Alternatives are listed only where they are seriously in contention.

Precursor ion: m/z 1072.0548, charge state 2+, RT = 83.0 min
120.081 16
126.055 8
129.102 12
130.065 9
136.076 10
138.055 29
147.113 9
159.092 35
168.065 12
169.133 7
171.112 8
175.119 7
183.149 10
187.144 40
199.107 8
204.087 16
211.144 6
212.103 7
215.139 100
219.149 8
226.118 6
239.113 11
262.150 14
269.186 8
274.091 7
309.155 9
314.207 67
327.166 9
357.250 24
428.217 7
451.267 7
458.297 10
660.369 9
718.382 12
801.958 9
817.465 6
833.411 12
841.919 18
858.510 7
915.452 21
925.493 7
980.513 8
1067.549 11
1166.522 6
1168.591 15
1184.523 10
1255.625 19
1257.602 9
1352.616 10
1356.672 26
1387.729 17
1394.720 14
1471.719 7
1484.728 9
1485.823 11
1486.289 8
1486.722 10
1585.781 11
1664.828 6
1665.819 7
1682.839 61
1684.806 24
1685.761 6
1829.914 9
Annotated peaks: y1 147.113 | y3 357.250 | y4 458.297 | y6 718.382 | y8 980.513 | y9 1067.549 | y10 1168.591 | y11 1255.625 | y12 1356.672 | y13 1484.728 | y14 1585.781 | y15 1682.839 | y15^2 841.919 | y16 1829.914 | y16^2 915.452 | b2 215.139 | b3 314.207 | y1-H2O 129.102 | y15-H2O 1664.828 | y15-NH3 1665.819 | y15-NH3^2 833.411 | a2 187.144 | int PT-CO 171.112 | int PL-CO 183.149 | int PT 199.107 | int PL 211.144 | int PTQ-H2O 309.155 | int PTQ 327.166 | int PTQT 428.217 | F immonium 120.081 | Y immonium 136.076
Top candidate: TLVFPTQTSTSYVEMTPLK - 0.99
Modified residues: none
Molecular formula: C97H155N21O31S
Bond coverage: 14 of 18
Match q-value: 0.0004
Neutral mass: 2142.095 Da
Residues the ladder does not order: T1-L2, Y12-V13, E14-M15, P17-L18

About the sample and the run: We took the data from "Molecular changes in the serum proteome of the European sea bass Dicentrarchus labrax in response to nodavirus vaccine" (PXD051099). Species sampled: Dicentrarchus labrax. Experimental condition: material: blood serum. Digestion protease: trypsin. Mass spectrometer used: Orbitrap Exploris 480.